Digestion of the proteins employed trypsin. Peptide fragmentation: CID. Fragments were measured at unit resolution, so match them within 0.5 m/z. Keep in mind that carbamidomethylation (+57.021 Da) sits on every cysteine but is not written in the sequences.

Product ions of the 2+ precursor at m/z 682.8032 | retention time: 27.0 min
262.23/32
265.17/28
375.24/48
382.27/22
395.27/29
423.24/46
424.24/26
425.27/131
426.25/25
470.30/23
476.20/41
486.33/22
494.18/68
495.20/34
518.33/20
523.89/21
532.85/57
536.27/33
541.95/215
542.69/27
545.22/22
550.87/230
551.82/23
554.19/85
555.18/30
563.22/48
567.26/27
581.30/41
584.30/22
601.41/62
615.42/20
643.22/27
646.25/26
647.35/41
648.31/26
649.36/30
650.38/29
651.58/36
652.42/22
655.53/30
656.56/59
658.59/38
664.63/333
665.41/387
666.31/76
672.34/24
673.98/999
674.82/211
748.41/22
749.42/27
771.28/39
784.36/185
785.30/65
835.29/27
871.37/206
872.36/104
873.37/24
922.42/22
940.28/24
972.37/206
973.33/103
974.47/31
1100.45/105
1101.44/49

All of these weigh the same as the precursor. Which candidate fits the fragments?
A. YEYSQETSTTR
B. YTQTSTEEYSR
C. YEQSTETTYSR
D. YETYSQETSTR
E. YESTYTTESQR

B

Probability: 0.99
What each peak is: 673.98 [prec-H2O++] | 550.87 [y9++] | 541.95 [y9-H2O++] | 972.37 [y8+] | 871.37 [y7+] | 784.36 [y6+] | 425.27 [y3+] | 1100.45 [y9+] | 872.36 [y7+ 13C] | 973.33 [y8+ 13C] | 554.19 [y4+] | 494.18 [b4+] | 785.30 [y6+ 13C] | 1101.44 [y9+ 13C] | 375.24 [b3-H2O+] | 563.22 [b5-H2O+] | 581.30 [b5+] | 476.20 [b4-H2O+] | 536.27 [y4-H2O+] | 262.23 [y2+] | 555.18 [y4+ 13C] | 265.17 [b2+] | 426.25 [y3+ 13C] | 940.28 [b8+] | 922.42 [b8-H2O+]